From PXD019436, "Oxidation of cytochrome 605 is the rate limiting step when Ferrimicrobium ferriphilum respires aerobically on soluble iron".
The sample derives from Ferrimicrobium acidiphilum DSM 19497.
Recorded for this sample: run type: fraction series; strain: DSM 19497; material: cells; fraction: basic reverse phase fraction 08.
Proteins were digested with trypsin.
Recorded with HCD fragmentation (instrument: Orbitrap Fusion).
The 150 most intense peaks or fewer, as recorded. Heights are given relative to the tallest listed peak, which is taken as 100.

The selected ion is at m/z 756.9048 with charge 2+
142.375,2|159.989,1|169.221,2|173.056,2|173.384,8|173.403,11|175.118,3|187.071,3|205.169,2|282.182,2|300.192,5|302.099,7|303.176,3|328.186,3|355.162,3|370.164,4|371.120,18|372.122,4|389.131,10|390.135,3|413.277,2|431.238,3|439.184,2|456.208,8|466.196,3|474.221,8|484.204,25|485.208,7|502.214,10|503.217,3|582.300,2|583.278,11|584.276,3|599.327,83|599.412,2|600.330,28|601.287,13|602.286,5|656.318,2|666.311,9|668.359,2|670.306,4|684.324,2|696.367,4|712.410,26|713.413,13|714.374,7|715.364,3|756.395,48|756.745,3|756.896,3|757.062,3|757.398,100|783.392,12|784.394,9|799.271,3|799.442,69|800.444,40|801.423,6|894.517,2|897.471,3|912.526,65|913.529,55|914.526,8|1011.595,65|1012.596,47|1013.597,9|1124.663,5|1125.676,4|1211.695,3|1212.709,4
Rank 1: DGESIVLSLPAQQR, 99%
Molecular formula: C64H109N19O23 | Precursor mass error: +0.4 ppm | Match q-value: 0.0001 | Protein's organism: Ferrimicrobium acidiphilum | Order not fixed by the main ion series: D1-G2, P10-A11
Peak assignments:
175.118: y1
303.176: y2
431.238: y3
599.327: y5
712.410: y6
799.442: y7
912.526: y8
1011.595: y9
1211.695: y11
173.056: b2
302.099: b3
389.131: b4
502.214: b5
601.287: b6
714.374: b7
582.300: y5-NH3
894.517: y8-H2O
371.120: b4-H2O
484.204: b5-H2O
583.278: b6-H2O
696.367: b7-H2O
783.392: b8-H2O
474.221: a5
187.071: int. GE
282.182: int. LPA
300.192: int. SIV
413.277: int. SIVL
372.122: b4-H2O 13C
390.135: b4 13C
485.208: b5-H2O 13C
503.217: b5 13C
584.276: b6-H2O 13C
600.330: y5 13C
602.286: b6 13C
713.413: y6 13C
784.394: b8-H2O 13C
800.444: y7 13C
913.529: y8 13C
914.526: y8 13C2
1012.596: y9 13C
1013.597: y9 13C2
1212.709: y11 13C